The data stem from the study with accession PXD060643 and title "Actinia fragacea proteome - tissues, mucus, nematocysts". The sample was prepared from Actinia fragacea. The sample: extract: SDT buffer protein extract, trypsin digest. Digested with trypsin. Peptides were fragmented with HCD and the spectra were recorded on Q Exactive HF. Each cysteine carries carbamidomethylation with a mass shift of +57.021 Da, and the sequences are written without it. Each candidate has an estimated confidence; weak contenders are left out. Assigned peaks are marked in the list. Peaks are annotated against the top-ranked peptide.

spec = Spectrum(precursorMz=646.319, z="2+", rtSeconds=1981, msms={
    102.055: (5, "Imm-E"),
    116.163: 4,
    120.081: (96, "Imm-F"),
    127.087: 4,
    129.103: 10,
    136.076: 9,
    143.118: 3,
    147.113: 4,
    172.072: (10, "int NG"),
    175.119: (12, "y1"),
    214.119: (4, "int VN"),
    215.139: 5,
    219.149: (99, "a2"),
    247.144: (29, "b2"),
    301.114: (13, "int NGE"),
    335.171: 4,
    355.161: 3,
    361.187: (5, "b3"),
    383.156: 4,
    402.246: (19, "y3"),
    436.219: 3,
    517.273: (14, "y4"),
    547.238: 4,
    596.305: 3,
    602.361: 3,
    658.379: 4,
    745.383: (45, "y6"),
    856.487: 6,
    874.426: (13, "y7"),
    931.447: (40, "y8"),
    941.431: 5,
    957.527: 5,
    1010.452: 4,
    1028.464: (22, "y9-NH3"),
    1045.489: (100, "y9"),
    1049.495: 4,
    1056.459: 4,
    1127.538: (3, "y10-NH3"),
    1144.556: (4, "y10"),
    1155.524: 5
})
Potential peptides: {"FVNGEVEDNLR": "near certain"}
Elemental formula: C55H86N16O20
Monoisotopic mass: 1290.6204 Da
Bond coverage: 8 of 10
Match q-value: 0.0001
Specificity: one end was not made by the enzyme
Order not shown by the fragments: V6-E7, N9-L10